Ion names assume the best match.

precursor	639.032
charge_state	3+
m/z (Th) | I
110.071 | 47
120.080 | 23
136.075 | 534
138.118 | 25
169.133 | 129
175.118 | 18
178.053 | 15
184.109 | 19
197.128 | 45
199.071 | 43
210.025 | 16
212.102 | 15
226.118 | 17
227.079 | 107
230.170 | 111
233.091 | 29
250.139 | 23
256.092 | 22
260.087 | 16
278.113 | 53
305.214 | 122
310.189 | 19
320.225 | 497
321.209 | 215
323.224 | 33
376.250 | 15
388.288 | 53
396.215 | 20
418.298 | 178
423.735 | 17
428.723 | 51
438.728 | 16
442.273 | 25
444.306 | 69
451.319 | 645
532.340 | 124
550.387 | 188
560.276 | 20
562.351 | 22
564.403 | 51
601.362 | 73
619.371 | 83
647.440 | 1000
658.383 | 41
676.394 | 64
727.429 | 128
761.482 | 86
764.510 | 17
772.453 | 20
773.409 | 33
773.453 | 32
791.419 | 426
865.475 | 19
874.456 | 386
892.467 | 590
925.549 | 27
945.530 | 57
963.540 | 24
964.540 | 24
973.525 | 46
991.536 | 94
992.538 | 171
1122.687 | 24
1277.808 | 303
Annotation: 451.319 y1 +K[TMTpro], 550.387 y2 +V, 647.440 y3 +P, 761.482 y4 +N, 418.298 b1 +[TMTpro]-I, 532.340 b2 +N, 619.371 b3 +S, 676.394 b4 +G, 791.419 b5 +D, 892.467 b6 +T, 991.536 b7 +V, 601.362 b3-H2O, 658.383 b4-H2O, 773.409 b5-H2O, 874.456 b6-H2O, 973.525 b7-H2O, 963.540 a7, 169.133 int. PV-CO, 184.109 int. NP-CO, 197.128 int. PV, 212.102 int. NP, 260.087 int. SGD, 278.113 int. YN, 136.075 Y immonium, 305.214 whole tag, 964.540 a7 isotope
Match: [TMTpro]-INSGDTVYNPVK[TMTpro]
Estimated probability: 99%
Modified residues: a TMTpro tag on the N-terminus and a TMTpro tag on K12
Molecular formula: C73[13C]14H141N17[15N]4O26
Monoisotopic mass: 1914.0708 Da
Matched intensity: 68%
Bonds covered: 11 of 11
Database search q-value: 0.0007
Order not shown by the fragments: none

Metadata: enzyme=trypsin. The instrument was Orbitrap Exploris 480. Where isotope peaks gave a fragment's charge, it was converted to its singly charged m/z.